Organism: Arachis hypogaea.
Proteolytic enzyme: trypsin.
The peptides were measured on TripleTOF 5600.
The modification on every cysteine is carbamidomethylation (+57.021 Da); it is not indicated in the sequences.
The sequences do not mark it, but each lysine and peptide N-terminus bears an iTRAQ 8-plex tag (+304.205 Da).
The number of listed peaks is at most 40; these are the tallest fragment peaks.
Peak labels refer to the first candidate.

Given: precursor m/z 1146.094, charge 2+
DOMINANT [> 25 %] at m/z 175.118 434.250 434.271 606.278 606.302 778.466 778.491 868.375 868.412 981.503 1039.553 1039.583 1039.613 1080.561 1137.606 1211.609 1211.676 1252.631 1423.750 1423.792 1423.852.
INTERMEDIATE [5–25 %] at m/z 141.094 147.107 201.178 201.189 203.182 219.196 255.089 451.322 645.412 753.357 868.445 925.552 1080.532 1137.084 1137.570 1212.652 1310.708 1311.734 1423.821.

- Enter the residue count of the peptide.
  17 amino acid residues.

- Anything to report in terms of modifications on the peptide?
  Yes, report deamidation on N3 and deamidation on N9.

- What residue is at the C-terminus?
  Arginine, i.e. R.

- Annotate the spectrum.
  * 175.118 = y1
* 778.466 = y6
* 925.552 = y7
* 1039.583 = y8
* 1211.609 = y10
* 1310.708 = y11
* 1423.792 = y12
* 434.250 = b1
* 606.302 = b3
* 868.412 = b5
* 981.503 = b6
* 1080.561 = b7
* 1137.570 = b8
* 1252.631 = b9
* 1137.084 = parent-H2O++

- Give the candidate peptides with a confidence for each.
  EGN[+0.9840]FDLVGN[+0.9840]NFPVFFIR 85% / EGN[+0.9840]FDLVGNN[+0.9840]FPVFFIR 10%
Localization is not certain.